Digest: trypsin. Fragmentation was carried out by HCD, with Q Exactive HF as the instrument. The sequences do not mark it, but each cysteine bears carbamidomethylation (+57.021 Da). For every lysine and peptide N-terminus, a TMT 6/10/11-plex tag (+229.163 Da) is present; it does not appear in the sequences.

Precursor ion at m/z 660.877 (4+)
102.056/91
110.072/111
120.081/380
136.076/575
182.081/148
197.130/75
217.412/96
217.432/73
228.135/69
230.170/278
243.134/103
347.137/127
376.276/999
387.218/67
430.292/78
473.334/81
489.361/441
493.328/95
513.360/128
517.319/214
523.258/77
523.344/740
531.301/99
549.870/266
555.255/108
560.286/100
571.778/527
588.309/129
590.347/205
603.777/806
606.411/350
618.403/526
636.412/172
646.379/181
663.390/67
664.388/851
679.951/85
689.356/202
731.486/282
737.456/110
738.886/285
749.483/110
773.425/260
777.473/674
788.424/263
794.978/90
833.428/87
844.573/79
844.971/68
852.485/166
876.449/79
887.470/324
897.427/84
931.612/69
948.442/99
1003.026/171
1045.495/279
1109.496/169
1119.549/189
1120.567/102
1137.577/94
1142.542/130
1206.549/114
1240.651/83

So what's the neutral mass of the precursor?
With 1.00728 as the proton mass, (m/z − 1.00728) × 4 = 2639.479 Da.

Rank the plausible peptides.
VKPTTIIFDDDEGDLFK
Probability correct: 0.99

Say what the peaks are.
y1 (376.28); y2 (523.34); b5++ (493.33); b6++ (549.87); b7++ (606.41); b8++ (679.95); b9++ (737.46); b10++ (794.98); b11++ (852.49); b14++ (1003.03); imm. E (102.06); imm. F (120.08); intact tag (230.17)